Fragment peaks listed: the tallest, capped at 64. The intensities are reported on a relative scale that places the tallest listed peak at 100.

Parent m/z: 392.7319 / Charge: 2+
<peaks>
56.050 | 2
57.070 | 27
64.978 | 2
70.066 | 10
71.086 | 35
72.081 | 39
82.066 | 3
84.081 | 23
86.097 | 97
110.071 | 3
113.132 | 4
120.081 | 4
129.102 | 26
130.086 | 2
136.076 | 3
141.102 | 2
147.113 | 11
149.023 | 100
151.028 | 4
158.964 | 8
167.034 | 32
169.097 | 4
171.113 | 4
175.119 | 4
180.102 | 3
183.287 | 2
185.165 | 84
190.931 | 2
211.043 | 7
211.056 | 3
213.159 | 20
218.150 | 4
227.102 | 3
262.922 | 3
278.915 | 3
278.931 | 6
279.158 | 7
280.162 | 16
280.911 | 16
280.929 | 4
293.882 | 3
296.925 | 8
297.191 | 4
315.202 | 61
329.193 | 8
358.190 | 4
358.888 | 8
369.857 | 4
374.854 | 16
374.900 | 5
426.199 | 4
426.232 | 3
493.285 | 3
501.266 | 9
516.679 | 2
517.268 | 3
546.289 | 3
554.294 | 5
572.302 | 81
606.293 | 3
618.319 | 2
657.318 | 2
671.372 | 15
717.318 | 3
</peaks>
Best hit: LVAGEPAK (prob. 0.99)
Molecular formula: C35H61N9O11 | Calculated mass: 783.4491 Da | Precursor mass error: +0.2 ppm | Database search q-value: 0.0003 | Source protein: YtkA-like domain-containing protein (NVIE_014270, A0A060HR58) | Location: 52-59 | Stretches of unproven order: G4-E5
Interpreted peaks:
- Imm-P, 70.07
- Imm-V, 72.08
- Imm-K-NH3, 84.08
- Imm-L/I, 86.10
- y1-H2O, 129.10
- y1-NH3, 130.09
- int(PA-CO), 141.10
- y1, 147.11
- int(PA), 169.10
- int(VA), 171.11
- a2, 185.17
- b2, 213.16
- y2, 218.15
- int(EP), 227.10
- y3-H2O, 297.19
- y3, 315.20
- y4-H2O, 426.23
- y5, 501.27
- y6-H2O, 554.29
- y6, 572.30
- y7, 671.37

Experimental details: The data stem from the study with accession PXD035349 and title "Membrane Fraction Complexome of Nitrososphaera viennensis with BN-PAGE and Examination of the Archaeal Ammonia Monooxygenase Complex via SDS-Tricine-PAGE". The sample was obtained from Nitrososphaera viennensis EN76. Recorded for this sample: strain: EN76; material: membrane fraction; medium: freshwater medium with ammonium chloride and pyruvate; setting: continuous bioreactor culture; extract: n-dodecyl-beta-D-maltoside solubilised membrane proteins, gel bands. Proteins were digested with trypsin. The spectra were recorded on Q Exactive HF. Processing: isotope clusters collapsed and converted to charge 1; other peaks left as measured.